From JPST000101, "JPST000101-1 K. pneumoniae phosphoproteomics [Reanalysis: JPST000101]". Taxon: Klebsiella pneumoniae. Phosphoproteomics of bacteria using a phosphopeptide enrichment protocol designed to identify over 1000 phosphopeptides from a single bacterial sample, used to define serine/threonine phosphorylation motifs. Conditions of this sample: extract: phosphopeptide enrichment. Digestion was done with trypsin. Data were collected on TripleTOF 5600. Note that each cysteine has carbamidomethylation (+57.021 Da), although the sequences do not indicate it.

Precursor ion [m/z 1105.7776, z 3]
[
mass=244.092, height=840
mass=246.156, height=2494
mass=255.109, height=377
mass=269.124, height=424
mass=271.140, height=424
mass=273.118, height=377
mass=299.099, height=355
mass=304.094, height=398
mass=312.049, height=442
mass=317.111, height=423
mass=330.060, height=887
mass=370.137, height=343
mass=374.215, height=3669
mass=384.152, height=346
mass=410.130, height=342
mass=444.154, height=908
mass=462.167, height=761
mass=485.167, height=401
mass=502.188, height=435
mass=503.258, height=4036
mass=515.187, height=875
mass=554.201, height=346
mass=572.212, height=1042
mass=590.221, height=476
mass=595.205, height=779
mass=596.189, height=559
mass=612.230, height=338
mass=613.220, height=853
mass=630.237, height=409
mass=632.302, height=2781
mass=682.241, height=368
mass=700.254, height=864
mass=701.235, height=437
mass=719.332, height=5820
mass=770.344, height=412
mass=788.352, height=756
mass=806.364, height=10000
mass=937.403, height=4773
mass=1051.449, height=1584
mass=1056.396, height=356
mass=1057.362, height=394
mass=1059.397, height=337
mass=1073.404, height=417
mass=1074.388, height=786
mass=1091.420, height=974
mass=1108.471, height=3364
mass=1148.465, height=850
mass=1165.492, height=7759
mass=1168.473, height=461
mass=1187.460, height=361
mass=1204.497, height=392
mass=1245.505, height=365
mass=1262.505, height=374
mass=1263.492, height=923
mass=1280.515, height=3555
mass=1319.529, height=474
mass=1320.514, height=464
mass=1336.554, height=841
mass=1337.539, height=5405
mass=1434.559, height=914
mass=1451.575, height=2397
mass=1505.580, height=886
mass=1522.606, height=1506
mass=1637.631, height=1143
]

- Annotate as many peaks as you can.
  y7 806.364
y11 1165.492
y6 719.332
y13 1337.539
y8 937.403
y4 503.258
y3 374.215
y12 1280.515
y10 1108.471
y5 632.302
y2 246.156
y14 1451.575
y9 1051.449
y15 1522.606
y16 1637.631
y12-NH3 1263.492
y14-NH3 1434.559
y15-NH3 1505.580
b7-NH3 700.254
b6-NH3 613.220
y11-NH3 1148.465
int. DQ 244.092
b11-NH3 1074.388
y7-H2O 788.352
y13-H2O 1319.529
y13-NH3 1320.514
b5 502.188
int. SND 317.111
b11-H2O 1073.404
b5-NH3 485.167
int. GMD 304.094
b12 1204.497
b3 273.118
b3-H2O 255.109
y12-H2O 1262.505
b12-NH3 1187.460
int. SND-H2O 299.099
b4-NH3 370.137
b6-H2O 612.230

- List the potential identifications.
  NASNDQSGEGMLGAGTGMDANGN[Deamidated]GGNMSSEEQAR
Estimated probability: 99%
Runners-up: n/a

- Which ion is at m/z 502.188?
  m/z: 502.188 | Ion: b5 | Description: the first 5 residues (NASND), charge 1+